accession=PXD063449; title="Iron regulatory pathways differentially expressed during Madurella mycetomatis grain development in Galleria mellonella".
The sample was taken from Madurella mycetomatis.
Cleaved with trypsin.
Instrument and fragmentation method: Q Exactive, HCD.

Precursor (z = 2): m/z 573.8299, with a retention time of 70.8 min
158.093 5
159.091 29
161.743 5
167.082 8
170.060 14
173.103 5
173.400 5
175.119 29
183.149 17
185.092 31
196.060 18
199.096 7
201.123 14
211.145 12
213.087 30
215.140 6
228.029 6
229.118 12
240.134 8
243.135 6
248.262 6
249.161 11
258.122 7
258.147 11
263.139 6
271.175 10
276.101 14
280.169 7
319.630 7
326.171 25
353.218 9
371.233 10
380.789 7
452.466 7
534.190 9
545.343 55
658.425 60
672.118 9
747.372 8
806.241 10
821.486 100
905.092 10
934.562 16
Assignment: DPIYLGSLLR [0.99]
Mods: none
Error: +0.7 ppm
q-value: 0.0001
Species: Madurella mycetomatis
Precursor neutral mass: 1145.645 Da
Ions assigned:
175.119  y1
545.343  y5
658.425  y6
821.486  y7
213.087  b2
326.171  b3
158.093  y1-NH3
271.175  y2-NH3
185.092  a2
183.149  int PI-CO
201.123  int SL
211.145  int PI
240.134  int LGS-H2O
258.147  int LGS